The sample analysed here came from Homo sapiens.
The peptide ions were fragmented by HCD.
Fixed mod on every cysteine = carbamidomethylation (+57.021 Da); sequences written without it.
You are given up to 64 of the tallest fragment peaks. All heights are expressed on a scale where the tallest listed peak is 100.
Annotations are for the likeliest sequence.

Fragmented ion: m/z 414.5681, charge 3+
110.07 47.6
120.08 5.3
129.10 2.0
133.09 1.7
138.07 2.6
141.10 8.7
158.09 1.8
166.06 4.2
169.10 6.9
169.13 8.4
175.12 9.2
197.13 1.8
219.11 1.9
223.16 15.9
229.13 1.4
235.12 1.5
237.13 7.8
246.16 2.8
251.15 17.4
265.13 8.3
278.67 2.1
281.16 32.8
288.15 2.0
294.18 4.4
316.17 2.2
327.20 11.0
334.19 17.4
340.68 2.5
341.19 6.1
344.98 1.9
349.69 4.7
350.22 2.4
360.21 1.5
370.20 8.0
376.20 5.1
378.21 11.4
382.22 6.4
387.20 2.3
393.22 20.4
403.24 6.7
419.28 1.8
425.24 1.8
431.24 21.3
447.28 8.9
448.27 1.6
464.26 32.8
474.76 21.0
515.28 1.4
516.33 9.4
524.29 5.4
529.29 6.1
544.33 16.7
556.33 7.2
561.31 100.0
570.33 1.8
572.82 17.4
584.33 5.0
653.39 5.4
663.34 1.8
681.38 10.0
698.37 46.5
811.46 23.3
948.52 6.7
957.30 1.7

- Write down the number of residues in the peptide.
  The peptide has 11 residues.

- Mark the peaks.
  110.07 (imm(H)), 120.08 (imm(F)), 141.10 (internal-PA-CO), 158.09 (y1-NH3), 169.10 (internal-PA), 169.13 (internal-PV-CO), 175.12 (y1), 197.13 (internal-PV), 219.11 (internal-AF), 223.16 (internal-HI-CO), 229.13 (y2-NH3), 235.12 (internal-HP), 237.13 (internal-VH), 246.16 (y2), 251.15 (internal-HI), 281.16 (y5 2+), 294.18 (b3), 334.19 (internal-PVH), 341.19 (b6 2+), 349.69 (y6 2+), 350.22 (internal-VHI), 376.20 (y3-NH3), 382.22 (y10 3+), 387.20 (internal-PAFA), 393.22 (y3), 403.24 (a4), 425.24 (b8 2+), 431.24 (b4), 464.26 (y4), 474.76 (y8 2+), 516.33 (a5), 524.29 (y9 2+), 544.33 (b5), 561.31 (y5), 572.82 (y10 2+), 584.33 (internal-PVHIH), 653.39 (a6), 681.38 (b6), 698.37 (y6), 811.46 (y7), 948.52 (y8)

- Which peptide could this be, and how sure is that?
  PPVHIHPAFAR, probability 0.99